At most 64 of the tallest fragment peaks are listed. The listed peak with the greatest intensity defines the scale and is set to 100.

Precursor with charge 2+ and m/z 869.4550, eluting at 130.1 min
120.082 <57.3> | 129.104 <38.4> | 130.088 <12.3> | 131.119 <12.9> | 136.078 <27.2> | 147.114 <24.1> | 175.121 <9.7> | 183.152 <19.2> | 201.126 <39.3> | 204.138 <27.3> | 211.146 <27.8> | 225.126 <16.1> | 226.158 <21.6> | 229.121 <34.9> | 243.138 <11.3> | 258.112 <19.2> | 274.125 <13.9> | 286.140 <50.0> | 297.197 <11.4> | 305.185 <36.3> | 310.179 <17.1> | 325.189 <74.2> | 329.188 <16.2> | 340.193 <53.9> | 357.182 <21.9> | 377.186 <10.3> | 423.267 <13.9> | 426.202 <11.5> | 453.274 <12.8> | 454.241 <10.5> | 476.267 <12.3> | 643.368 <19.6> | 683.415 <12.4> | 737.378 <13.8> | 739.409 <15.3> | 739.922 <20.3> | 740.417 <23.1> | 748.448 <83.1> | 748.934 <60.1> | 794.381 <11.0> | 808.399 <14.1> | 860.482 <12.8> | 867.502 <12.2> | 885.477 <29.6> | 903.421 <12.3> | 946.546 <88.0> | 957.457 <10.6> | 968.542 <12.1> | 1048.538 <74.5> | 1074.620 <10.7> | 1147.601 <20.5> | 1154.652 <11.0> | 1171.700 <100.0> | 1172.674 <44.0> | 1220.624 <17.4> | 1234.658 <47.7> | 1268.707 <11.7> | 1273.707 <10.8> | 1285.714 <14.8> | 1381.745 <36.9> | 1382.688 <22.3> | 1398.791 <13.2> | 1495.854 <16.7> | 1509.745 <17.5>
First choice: VEGAFSVYSDFLLYK
Certainty: 99%
Mods: none; Intensity explained: 33%; Bond coverage: 11 of 14; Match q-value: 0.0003; Protein match: Cathepsin B (CTSB, P07858); Cleavage: one end was not made by the enzyme; Residues the ladder does not order: V1-E2, S9-D10, F11-L12
Matched peaks:
147.114 → y1
310.179 → y2
423.267 → y3
683.415 → y5
885.477 → y7
1048.538 → y8
1147.601 → y9
1234.658 → y10
1509.745 → y13
229.121 → b2
286.140 → b3
357.182 → b4
129.104 → y1-H2O
130.088 → y1-NH3
201.126 → a2
258.112 → internal-EGA
120.082 → immonium F
136.078 → immonium Y

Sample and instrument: The sample was prepared from Homo sapiens. Sample details: strain: HK-2; material: cells. The proteins underwent trypsin digestion. Fragmentation: HCD; instrument: Q Exactive.